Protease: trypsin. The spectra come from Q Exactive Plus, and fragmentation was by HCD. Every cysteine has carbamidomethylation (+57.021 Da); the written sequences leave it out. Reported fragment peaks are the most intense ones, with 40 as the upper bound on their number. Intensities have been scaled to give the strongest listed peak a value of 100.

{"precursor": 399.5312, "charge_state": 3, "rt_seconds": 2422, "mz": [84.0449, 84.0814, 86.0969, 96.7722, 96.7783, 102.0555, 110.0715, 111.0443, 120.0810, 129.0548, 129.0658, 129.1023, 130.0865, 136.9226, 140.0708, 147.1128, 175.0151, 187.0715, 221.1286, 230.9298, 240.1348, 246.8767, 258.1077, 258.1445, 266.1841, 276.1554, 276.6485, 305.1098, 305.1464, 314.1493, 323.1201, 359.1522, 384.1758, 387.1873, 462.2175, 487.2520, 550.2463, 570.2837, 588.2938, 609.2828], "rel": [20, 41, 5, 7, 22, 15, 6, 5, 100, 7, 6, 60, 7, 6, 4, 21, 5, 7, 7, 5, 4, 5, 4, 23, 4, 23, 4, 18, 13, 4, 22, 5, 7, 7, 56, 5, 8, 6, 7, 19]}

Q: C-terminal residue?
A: Lysine (K)

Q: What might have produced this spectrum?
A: TKAGETFGEEK, 99%

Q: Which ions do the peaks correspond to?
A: {"84.0449": "imm(E-18)", "84.0814": "imm(K-17)", "102.0555": "imm(E)", "120.0810": "imm(F)", "129.0658": "internal AG", "129.1023": "y1-18", "130.0865": "y1-17", "147.1128": "y1", "187.0715": "internal GE", "258.1077": "internal AGE", "258.1445": "y2-18", "276.1554": "y2", "305.1464": "y5^2+", "359.1522": "internal AGET", "387.1873": "y3-18", "462.2175": "y4", "487.2520": "b5", "570.2837": "b6-18", "588.2938": "b6", "609.2828": "y5"}

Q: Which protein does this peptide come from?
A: Phosphoenolpyruvate-protein phosphotransferase (ptsI, P08839, Escherichia coli), residues 59 to 69.

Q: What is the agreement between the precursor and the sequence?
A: theoretical_mz=399.5313; error=-0.3 ppm.

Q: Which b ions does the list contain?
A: b5 and b6.

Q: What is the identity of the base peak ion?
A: m/z 120.0810 = imm(F); the immonium ion of phenylalanine.